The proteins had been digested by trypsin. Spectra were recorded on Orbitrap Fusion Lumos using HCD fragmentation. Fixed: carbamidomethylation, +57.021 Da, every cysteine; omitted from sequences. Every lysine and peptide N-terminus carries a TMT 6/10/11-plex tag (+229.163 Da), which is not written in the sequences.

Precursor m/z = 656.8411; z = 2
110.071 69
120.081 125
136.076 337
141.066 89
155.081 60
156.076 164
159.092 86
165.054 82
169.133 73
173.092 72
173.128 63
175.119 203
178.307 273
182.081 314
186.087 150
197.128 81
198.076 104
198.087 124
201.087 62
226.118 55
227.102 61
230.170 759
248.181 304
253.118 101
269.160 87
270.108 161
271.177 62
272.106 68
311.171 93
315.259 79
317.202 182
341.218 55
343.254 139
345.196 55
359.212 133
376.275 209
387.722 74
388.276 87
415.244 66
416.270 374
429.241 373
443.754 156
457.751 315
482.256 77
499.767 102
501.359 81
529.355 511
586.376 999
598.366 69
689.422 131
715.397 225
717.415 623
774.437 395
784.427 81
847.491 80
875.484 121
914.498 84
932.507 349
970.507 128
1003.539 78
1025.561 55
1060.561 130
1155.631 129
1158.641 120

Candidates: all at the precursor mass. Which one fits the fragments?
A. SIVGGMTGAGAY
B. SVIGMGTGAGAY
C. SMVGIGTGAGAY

It's B: SVIGMGTGAGAY.

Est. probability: 0.99
Peak assignments: Y immonium 136.076, y1 182.081, internal GAG 186.087, whole tag 230.170, y2 253.118, b1 317.202, a2 388.276, b2 416.270, a3 501.359, b3 529.355, b4 586.376, a5 689.422, b5 717.415, b6 774.437, a7 847.491, b7 875.484, b8-H2O 914.498, b8 932.507, b9 1003.539, b10 1060.561